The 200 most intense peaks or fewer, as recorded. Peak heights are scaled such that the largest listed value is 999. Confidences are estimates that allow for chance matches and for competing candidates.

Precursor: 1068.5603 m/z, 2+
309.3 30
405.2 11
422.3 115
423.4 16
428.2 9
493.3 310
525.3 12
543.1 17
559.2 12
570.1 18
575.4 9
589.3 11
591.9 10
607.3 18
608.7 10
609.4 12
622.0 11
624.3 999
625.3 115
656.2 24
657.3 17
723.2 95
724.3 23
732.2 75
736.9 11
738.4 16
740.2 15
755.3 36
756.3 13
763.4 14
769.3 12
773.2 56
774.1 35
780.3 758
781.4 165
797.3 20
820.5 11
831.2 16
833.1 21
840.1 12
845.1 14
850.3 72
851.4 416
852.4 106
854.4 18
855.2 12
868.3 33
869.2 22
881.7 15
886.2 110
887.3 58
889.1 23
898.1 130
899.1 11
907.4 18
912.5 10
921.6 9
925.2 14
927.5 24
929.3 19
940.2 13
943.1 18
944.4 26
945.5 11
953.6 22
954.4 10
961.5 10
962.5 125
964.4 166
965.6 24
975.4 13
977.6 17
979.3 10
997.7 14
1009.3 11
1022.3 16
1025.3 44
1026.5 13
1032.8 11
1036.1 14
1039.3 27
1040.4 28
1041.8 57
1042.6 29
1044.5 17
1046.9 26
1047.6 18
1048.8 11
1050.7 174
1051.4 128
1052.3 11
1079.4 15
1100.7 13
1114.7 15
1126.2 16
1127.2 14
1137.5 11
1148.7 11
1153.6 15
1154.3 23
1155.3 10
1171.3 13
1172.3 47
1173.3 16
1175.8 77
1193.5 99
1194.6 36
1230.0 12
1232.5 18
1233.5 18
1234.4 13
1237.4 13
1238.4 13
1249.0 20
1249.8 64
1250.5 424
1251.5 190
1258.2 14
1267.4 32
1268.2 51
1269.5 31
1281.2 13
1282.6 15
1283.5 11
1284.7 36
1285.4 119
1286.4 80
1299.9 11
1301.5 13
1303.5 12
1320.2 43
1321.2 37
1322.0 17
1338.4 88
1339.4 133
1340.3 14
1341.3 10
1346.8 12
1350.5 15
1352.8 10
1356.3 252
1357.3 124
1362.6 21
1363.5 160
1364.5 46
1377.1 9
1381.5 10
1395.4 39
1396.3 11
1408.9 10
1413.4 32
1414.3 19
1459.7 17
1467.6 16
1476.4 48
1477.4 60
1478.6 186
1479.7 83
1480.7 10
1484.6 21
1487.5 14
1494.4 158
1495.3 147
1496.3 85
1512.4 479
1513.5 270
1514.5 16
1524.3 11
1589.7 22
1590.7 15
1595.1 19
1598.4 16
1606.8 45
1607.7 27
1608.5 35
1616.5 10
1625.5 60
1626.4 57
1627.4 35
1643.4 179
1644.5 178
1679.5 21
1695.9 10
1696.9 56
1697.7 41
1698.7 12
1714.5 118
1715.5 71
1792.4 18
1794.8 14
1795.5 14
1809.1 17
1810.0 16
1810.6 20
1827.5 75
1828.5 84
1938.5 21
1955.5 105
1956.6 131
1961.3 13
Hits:
1. VIESTQDLGNDLAGVMALQR[Label:13C(6)] - 99%
Mods: a heavy SILAC label on R20 | Elemental formula: C83[13C]6H152N26O32S | Precursor error: +3.4 ppm | Matched intensity: 71% | Organism: Mus musculus | Residues the ladder does not order: V1-I2, S4-T5, N10-D11, L18-R20
Annotated peaks:
422.3	y3
493.3	y4
624.3	y5
723.2	y6
780.3	y7
851.4	y8
964.4	y9
1193.5	y11
1250.5	y12
1363.5	y13
1478.6	y14
1606.8	y15
898.1	y17++
962.5	y18++
773.2	b7
886.2	b8
1172.3	b11
1285.4	b12
1356.3	b13
1413.4	b14
1512.4	b15
1643.4	b16
1714.5	b17
1589.7	y15-NH3
755.3	b7-H2O
868.3	b8-H2O
1039.3	b10-H2O
1040.4	b10-NH3
1154.3	b11-H2O
1267.4	b12-H2O
1338.4	b13-H2O
1339.4	b13-NH3
1395.4	b14-H2O
1494.4	b15-H2O
1625.5	b16-H2O
1810.6	b18-NH3
1484.6	a15
423.4	y3 isotope
625.3	y5 isotope
724.3	y6 isotope
756.3	b7-H2O isotope
774.1	b7 isotope
781.4	y7 isotope
852.4	y8 isotope
887.3	b8 isotope
965.6	y9 isotope
1173.3	b11 isotope
1194.6	y11 isotope
1251.5	y12 isotope
1286.4	b12 isotope
1340.3	b13-NH3 isotope
1357.3	b13 isotope
1364.5	y13 isotope
1396.3	b14-H2O isotope
1414.3	b14 isotope
1479.7	y14 isotope
1495.3	b15-H2O isotope
1513.5	b15 isotope
1590.7	y15-NH3 isotope
1607.7	y15 isotope
1626.4	b16-H2O isotope
1644.5	b16 isotope
1715.5	b17 isotope

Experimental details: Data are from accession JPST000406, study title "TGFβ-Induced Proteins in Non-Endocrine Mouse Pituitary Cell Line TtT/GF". Sample from Mus musculus. The proteins had been digested by trypsin. Spectrometer: LTQ Orbitrap. Fragment masses are of low resolution, good to about 0.5 m/z.